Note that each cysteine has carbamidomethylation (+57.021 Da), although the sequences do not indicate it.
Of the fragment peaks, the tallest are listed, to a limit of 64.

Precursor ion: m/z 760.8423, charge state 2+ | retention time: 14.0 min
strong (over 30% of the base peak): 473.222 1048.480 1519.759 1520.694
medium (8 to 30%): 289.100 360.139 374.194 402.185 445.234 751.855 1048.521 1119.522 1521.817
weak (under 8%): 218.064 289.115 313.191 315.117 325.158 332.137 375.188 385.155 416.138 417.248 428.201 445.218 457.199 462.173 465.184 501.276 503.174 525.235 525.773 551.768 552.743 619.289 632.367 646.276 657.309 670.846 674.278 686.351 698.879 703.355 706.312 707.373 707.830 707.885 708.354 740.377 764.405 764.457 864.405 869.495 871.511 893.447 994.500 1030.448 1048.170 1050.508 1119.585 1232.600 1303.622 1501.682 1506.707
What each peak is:
y6 619.289
y7 706.312
y9 864.405
y11 1048.480
y12 1119.522
y13 1232.600
y14 1303.622
b2 218.064
b3 289.100
b4 402.185
b5 473.222
b7 657.309
y11-H2O 1030.448
p-H2O++ 751.855
p 1520.694
internal-GALA 313.191
Sequence: CGALAPSGTSSGANDR (high)
Mods: only the fixed ones | Molecular formula: C58H97N21O25S | Monoisotopic mass: 1519.6685 Da | Backbone bonds with an ion: 7 of 15 | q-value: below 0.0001 | Protein's organism: Arabidopsis thaliana | Precursor neutral mass: 1519.670 Da

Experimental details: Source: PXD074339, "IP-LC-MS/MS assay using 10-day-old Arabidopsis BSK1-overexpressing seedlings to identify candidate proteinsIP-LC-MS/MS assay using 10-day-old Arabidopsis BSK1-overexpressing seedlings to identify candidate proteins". Taxon: Arabidopsis thaliana. Protease: trypsin. Spectra from timsTOF Pro, fragmentation method CID.